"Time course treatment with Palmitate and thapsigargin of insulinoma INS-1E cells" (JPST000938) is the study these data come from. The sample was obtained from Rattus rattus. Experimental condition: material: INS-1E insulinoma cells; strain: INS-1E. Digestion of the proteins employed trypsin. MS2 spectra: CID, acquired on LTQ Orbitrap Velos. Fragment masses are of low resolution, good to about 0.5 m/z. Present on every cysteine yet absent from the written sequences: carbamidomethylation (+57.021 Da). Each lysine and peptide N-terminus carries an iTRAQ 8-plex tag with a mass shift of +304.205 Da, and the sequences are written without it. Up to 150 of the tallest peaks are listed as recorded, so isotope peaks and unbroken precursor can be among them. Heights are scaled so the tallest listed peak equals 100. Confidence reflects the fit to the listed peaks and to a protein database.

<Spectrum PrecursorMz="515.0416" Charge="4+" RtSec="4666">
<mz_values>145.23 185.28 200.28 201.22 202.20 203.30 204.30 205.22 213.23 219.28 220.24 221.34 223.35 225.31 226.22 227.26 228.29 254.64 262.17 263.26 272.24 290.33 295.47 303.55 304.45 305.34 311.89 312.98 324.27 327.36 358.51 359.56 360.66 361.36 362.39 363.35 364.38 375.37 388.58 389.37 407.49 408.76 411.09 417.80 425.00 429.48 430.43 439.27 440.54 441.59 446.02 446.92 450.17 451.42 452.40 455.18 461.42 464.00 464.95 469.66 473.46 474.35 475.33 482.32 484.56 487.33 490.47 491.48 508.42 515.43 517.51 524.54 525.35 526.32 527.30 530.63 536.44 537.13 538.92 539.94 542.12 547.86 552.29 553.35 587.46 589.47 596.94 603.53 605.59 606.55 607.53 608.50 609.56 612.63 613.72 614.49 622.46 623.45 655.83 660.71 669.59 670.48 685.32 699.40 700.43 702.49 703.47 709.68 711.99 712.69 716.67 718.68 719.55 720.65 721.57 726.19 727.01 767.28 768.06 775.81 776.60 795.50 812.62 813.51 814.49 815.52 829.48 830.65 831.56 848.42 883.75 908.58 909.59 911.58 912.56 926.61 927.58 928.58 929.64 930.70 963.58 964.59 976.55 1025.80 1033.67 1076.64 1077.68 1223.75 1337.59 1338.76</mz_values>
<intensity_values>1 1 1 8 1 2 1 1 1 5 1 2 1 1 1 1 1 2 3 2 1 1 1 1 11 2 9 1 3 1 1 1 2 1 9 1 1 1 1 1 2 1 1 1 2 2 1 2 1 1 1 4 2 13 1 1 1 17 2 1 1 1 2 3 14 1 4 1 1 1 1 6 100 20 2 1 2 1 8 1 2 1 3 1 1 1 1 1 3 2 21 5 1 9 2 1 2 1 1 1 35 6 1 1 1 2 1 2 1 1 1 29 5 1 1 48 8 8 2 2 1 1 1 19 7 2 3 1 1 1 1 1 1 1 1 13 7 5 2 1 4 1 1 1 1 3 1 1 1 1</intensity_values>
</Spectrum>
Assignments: 525.35 b2, 726.19 b10 2+, 669.59 b9 2+, 718.68 y10 2+, 607.53 y3, 526.32 b2 iso1, 451.42 y1, 304.45 y3 2+, 311.89 b3 2+, 362.39 b1, 612.63 b8 2+, 608.50 y3 iso1, 490.47 y2-H2O, 963.58 b6, 1076.64 b7, 605.59 y8 2+, 964.59 b6 iso1, 452.40 y1 iso1, 491.48 y2-H2O iso1, 363.35 b1 iso1, 1077.68 b7 iso1
Plausible peptides: {"GYPPEDIFNLVGK": "very high, 99%"}
Precursor error: -4.0 ppm; Intensity explained: 55%; Cleavages seen: 10 of 12; Precursor neutral mass: 2056.137 Da; Order not fixed by the main ion series: P4-E5, V11-G12